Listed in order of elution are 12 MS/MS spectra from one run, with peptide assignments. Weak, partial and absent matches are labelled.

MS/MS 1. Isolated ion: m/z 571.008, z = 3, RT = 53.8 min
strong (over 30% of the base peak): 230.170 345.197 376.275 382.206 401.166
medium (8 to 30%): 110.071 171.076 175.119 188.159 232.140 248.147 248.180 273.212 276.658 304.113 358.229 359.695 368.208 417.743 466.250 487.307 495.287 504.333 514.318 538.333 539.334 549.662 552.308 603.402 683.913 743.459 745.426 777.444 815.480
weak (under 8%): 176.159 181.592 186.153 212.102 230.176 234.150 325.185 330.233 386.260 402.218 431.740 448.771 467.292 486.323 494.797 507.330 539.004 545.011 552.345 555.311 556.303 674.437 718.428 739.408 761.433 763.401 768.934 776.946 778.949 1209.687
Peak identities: 376.275 = y1 +K[+229.1629] | 603.402 = y3 +NI | 718.428 = y4 +D | 815.480 = y5 +P | 683.913 = y8^2+ +GHK[+229.1629] | 345.197 = b1 +[+229.1629]-N[+0.9840] | 402.218 = b2 +G | 448.771 = b4^2+ +HK[+229.1629] | 552.345 = internal-GHK[+229.1629] | 110.071 = H immonium | 230.170 = intact tag
Call: [+229.1629]-N[+0.9840]GHK[+229.1629]PDNIK[+229.1629]
ID confidence: 0.99

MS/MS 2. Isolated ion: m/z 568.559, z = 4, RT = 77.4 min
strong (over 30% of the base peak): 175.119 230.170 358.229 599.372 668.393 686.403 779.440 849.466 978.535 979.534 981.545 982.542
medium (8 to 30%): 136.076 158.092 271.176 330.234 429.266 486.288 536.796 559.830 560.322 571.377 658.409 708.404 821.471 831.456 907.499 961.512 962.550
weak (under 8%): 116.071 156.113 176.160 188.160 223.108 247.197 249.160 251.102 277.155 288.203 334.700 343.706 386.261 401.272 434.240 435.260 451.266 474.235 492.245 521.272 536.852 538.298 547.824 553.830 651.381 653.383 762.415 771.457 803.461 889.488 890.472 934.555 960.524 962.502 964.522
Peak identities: 658.409 = y5 | 771.457 = y6 +P[+15.9949] | 386.261 = b2 +[+229.1629]-VG | 653.383 = b5 +PP[+15.9949]G | 230.170 = intact tag
Call: [+229.1629]-VGPP[+15.9949]GPSGNAGPP[+15.9949]GPP[+15.9949]GPAGK[+229.1629]
ID confidence: 0.10
Alternative assignments: [+229.1629]-VGPP[+15.9949]GP[+15.9949]SGNAGPPGPP[+15.9949]GPAGK[+229.1629], probability 0.05; [+229.1629]-VGPPGPSGNAGP[+15.9949]P[+15.9949]GPP[+15.9949]GPAGK[+229.1629], probability 0.05; [+229.1629]-VGPPGPSGNAGPP[+15.9949]GP[+15.9949]P[+15.9949]GPAGK[+229.1629], probability 0.05

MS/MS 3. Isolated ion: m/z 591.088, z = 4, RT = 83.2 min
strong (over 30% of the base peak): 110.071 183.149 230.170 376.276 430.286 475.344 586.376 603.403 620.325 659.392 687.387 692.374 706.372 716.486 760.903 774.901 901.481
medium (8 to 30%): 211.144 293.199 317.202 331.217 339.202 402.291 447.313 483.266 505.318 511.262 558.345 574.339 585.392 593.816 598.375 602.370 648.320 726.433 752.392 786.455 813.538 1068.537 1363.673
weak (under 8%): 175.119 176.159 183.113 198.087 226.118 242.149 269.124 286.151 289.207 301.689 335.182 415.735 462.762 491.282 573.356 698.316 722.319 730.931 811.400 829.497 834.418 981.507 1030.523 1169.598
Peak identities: 376.276 = y1 +K[+229.1629] | 475.344 = y2 +V | 603.403 = y3 +Q | 716.486 = y4 +L | 813.538 = y5 +P | 730.931 = y10^2+ | 317.202 = b1 +[+229.1629]-S | 430.286 = b2 +L | 558.345 = b3 +Q | 687.387 = b4 +E | 786.455 = b5 +V | 901.481 = b6 +D | 1030.523 = b7 +E | 593.816 = b8^2+ +R | 706.372 = b10^2+ +PQ | 774.901 = b11^2+ +H | 585.392 = y3-H2O | 586.376 = y3-NH3 | 1169.598 = b8-NH3 | 289.207 = a1 | 402.291 = a2 | 659.392 = a4 | 183.149 = internal-PL-CO | 211.144 = internal-PL | 226.118 = internal-PQ | 242.149 = internal-LQ | 286.151 = internal-ER | 339.202 = internal-PLQ | 511.262 = internal-ERPQ | 110.071 = H immonium | 230.170 = intact tag
Call: [+229.1629]-SLQEVDERPQHPLQVK[+229.1629]
ID confidence: 0.99

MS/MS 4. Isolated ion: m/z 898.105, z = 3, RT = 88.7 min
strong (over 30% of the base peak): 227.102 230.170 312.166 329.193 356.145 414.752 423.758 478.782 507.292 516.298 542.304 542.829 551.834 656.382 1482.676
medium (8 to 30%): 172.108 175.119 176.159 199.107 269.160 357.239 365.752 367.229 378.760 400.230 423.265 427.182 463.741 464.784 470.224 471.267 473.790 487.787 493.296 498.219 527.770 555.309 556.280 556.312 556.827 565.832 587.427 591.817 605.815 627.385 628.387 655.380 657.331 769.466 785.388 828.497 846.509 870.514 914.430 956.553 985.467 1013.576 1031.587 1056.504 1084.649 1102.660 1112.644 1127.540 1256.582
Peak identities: -
Call: unidentified

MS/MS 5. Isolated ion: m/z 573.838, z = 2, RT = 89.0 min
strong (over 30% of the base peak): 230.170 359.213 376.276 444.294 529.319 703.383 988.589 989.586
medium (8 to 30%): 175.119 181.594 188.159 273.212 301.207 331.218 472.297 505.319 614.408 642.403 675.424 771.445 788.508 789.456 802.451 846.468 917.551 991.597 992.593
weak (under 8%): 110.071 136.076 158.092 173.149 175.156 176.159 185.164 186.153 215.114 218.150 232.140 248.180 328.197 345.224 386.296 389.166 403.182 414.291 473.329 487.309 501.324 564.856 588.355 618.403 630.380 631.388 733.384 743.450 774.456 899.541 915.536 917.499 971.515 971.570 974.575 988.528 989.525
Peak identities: 175.119 = y1 +R | 232.140 = y2 +G | 345.224 = y3 +L | 444.294 = y4 +V | 733.384 = y7 +SSD | 846.468 = y8 +L | 301.207 = b1 +[+229.1629]-A | 414.291 = b2 +L | 501.324 = b3 +S | 588.355 = b4 +S | 703.383 = b5 +D | 802.451 = b6 +V | 915.536 = b7 +L | 158.092 = y1-NH3 | 215.114 = y2-NH3 | 328.197 = y3-NH3 | 273.212 = a1 | 386.296 = a2 | 473.329 = a3 | 774.456 = a6 | 389.166 = internal-SSDV | 403.182 = internal-LSSD | 230.170 = intact tag
Call: [+229.1629]-ALSSDVLGR
ID confidence: 0.99

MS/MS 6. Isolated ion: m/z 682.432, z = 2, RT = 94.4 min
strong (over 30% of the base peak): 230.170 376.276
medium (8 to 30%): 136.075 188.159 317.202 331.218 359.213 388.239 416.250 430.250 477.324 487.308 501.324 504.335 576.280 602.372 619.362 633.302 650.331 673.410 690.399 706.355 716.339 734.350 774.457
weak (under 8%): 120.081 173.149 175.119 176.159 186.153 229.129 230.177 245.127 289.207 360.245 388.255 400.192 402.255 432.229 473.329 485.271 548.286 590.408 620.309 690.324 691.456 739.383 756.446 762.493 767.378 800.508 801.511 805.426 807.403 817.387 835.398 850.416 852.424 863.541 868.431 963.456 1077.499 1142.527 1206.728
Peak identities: 376.276 = y1 +K[+229.1629] | 477.324 = y2 +T | 590.408 = y3 +I | 691.456 = y4 +T | 762.493 = y5 +A | 863.541 = y6 +T | 317.202 = b1 +[+229.1629]-S | 388.239 = b2 +A | 501.324 = b3 +L | 602.372 = b4 +T | 673.410 = b5 +A | 774.457 = b6 +T | 756.446 = b6-H2O | 289.207 = a1 | 360.245 = a2 | 473.329 = a3 | 230.170 = intact tag
Call: [+229.1629]-SALTATITK[+229.1629]
ID confidence: 0.99

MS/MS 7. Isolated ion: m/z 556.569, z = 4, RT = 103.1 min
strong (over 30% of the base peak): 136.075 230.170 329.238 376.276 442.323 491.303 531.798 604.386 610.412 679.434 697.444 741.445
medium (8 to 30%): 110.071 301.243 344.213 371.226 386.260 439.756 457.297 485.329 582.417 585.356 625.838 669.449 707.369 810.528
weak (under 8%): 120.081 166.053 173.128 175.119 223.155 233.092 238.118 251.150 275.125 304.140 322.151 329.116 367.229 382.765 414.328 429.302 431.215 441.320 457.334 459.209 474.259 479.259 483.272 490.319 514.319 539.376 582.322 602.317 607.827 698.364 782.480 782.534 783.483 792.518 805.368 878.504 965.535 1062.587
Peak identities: 376.276 = y1 +K[+229.1629] | 491.303 = y2 +D | 604.386 = y3 +L | 741.445 = y4 +H | 371.226 = y4^2+ | 878.504 = y5 +H | 439.756 = y5^2+ | 965.535 = y6 +S | 483.272 = y6^2+ | 1062.587 = y7 +P | 531.798 = y7^2+ | 582.322 = y8^2+ +T | 625.838 = y9^2+ +S | 707.369 = y10^2+ +Y | 329.238 = b1 +[+229.1629]-V | 442.323 = b2 +L | 539.376 = b3 +P | 610.412 = b4 +A | 697.444 = b5 +S | 810.528 = b6 +L | 698.364 = y10-H2O^2+ | 679.434 = b5-H2O | 792.518 = b6-H2O | 301.243 = a1 | 414.328 = a2 | 582.417 = a4 | 669.449 = a5 | 782.534 = a6 | 223.155 = internal-HL-CO | 251.150 = internal-HL | 275.125 = internal-HH | 304.140 = internal-PSH-H2O | 322.151 = internal-PSH | 459.209 = internal-PSHH | 110.071 = H immonium | 136.075 = Y immonium | 230.170 = intact tag
Call: [+229.1629]-VLPASLYSTPSHHLDK[+229.1629]
ID confidence: 0.99

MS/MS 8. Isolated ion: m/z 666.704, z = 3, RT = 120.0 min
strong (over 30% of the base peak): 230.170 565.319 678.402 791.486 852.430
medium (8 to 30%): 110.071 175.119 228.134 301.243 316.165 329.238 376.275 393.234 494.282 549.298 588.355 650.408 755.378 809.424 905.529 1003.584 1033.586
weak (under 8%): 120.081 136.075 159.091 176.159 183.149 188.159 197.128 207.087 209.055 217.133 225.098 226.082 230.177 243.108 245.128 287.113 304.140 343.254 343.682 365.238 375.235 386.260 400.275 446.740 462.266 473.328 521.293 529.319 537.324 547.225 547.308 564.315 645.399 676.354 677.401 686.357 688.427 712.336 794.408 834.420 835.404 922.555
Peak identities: 175.119 = y1 +R | 375.235 = y3 +SI | 462.266 = y4 +S | 549.298 = y5 +S | 686.357 = y6 +H | 343.682 = y6^2+ | 755.378 = y7 +S[-18.0106] | 852.430 = y8 +P | 393.234 = b1 +[+229.1629]-Y | 494.282 = b2 +T | 565.319 = b3 +A | 678.402 = b4 +I | 791.486 = b5 +L | 905.529 = b6 +N | 1033.586 = b7 +Q | 834.420 = y8-H2O | 835.404 = y8-NH3 | 547.308 = b3-H2O | 365.238 = a1 | 537.324 = a3 | 650.408 = a4 | 207.087 = internal-S[-18.0106]H | 225.098 = internal-HS | 228.134 = internal-LN | 243.108 = internal-NQ | 304.140 = internal-PS[-18.0106]H | 110.071 = H immonium | 136.075 = Y immonium | 230.170 = intact tag
Call: [+229.1629]-YTAILNQIPS[-18.0106]HSSSIR
ID confidence: 0.90

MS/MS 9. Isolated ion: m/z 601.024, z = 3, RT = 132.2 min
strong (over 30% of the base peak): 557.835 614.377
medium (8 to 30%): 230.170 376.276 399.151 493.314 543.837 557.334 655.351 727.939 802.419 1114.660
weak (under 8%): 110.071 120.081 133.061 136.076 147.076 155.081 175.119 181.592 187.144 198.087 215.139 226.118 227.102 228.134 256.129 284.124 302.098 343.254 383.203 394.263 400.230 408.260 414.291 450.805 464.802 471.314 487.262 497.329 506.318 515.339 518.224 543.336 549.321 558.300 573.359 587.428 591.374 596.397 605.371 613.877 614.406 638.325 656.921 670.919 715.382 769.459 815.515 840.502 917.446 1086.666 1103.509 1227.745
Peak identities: 133.061 = y1 +N | 587.428 = b1 +[+229.1629]-K[+229.1629] | 815.515 = b3 +NN | 408.260 = b3^2+ | 464.802 = b4^2+ +L | 493.314 = b5^2+ +G | 1114.660 = b6 +E | 557.835 = b6^2+ | 1227.745 = b7 +L | 614.377 = b7^2+ | 670.919 = b8^2+ +I | 727.939 = b9^2+ +N | 228.134 = y2-H2O | 549.321 = b6-NH3^2+ | 605.371 = b7-H2O^2+ | 769.459 = b10-H2O^2+ | 1086.666 = a6 | 187.144 = internal-TL-CO | 215.139 = internal-TL | 230.170 = intact tag
Call: [+229.1629]-K[+229.1629]NNLGELINTLN
ID confidence: 0.99

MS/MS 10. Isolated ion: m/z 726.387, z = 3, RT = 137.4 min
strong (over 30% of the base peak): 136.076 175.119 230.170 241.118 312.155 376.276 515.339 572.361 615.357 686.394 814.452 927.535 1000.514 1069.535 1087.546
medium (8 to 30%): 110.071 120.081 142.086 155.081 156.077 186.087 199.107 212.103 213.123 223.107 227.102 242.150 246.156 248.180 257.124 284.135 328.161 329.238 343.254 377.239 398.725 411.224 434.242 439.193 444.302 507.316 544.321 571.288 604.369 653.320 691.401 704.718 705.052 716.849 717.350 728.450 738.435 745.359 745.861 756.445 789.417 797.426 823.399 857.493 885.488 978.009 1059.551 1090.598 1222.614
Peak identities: 175.119 = y1 +R | 246.156 = y2 +A | 544.321 = y5 +NAL | 615.357 = y6 +A | 686.394 = y7 +A | 814.452 = y8 +Q | 927.535 = y9 +L | 1090.598 = y10 +Y | 343.254 = b1 +[+229.1629]-L | 444.302 = b2 +T | 515.339 = b3 +A | 572.361 = b4 +G | 756.445 = b6 +PS | 885.488 = b7 +E | 1000.514 = b8 +D | 1087.546 = b9 +S | 797.426 = y8-NH3 | 745.861 = y14-H2O^2+ | 823.399 = y16-NH3^2+ | 738.435 = b6-H2O | 1069.535 = b9-H2O | 728.450 = a6 | 857.493 = a7 | 1059.551 = a9 | 155.081 = internal-GP | 186.087 = internal-AN | 242.150 = internal-LQ | 257.124 = internal-AAN | 328.161 = internal-AANA | 136.076 = Y immonium | 230.170 = intact tag
Call: [+229.1629]-LTAGPSEDSYLQAANALAR
ID confidence: 0.99

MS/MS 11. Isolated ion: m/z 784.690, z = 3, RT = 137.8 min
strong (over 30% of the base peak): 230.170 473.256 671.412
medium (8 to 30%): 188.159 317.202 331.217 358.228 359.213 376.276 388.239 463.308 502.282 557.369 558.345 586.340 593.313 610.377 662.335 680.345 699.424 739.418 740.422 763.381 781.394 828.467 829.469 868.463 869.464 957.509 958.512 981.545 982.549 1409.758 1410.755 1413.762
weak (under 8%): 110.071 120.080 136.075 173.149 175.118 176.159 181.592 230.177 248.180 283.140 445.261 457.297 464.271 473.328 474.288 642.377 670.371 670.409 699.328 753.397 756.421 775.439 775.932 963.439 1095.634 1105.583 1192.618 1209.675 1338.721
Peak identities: 175.118 = y1 +R | 317.202 = b1 +[+229.1629]-S | 464.271 = b2 +F | 593.313 = b3 +E | 680.345 = b4 +S | 781.394 = b5 +T | 699.328 = y5-CH4SO | 963.439 = y7-CH4SO | 662.335 = b4-H2O | 763.381 = b5-H2O | 753.397 = a5 | 120.080 = F immonium | 136.075 = Y immonium | 230.170 = intact tag
Call: [+229.1629]-SFESTVGQGSDTYMYM[+15.9949]FR with an M+1 precursor
ID confidence: 0.45
Alternative assignments: [+229.1629]-SFESTVGQGSDTYM[+15.9949]YMFR with an M+1 precursor, probability 0.35

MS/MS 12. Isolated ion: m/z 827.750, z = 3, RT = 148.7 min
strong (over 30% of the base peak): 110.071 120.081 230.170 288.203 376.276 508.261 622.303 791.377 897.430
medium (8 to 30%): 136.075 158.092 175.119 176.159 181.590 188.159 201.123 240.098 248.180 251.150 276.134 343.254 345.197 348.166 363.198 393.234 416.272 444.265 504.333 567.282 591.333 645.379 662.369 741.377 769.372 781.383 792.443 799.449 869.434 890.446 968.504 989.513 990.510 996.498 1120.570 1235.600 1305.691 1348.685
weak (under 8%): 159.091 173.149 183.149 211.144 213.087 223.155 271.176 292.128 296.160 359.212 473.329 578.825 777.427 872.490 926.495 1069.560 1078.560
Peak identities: 175.119 = y1 +R | 288.203 = y2 +L | 777.427 = y6 | 1120.570 = y9 +SQQ | 1235.600 = y10 +D | 1348.685 = y11 +L | 393.234 = b1 +[+229.1629]-Y | 508.261 = b2 +N[+0.9840] | 622.303 = b3 +N | 769.372 = b4 +F | 897.430 = b5 +Q | 996.498 = b6 +V | 567.282 = b7^2+ +H | 158.092 = y1-NH3 | 271.176 = y2-NH3 | 741.377 = a4 | 869.434 = a5 | 968.504 = a6 | 223.155 = internal-HL-CO | 251.150 = internal-HL | 276.134 = internal-FQ | 110.071 = H immonium | 120.081 = F immonium | 136.075 = Y immonium | 230.170 = intact tag
Call: [+229.1629]-YN[+0.9840]NFQVHLDSQQFLNDLR
ID confidence: 0.98

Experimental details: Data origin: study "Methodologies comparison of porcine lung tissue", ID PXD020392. Source organism: Sus scrofa domesticus. Lung proteins extracted by boiling in SDS/NP-40 lysis buffer, BCA and in-gel quantitation, TMT 11-plex labelling, peptide fractionation, Orbitrap LC-MS with MS2, SPS-MS3 or RTS-MS3 acquisition. Recorded for this sample: material: lung tissue; tmt mix: control and hydrogen sulfide inhalation lung samples; fraction: fraction 4. The peptides come from proteins digested with trypsin. Spectra were acquired by HCD fragmentation; the instrument was Orbitrap Fusion Lumos.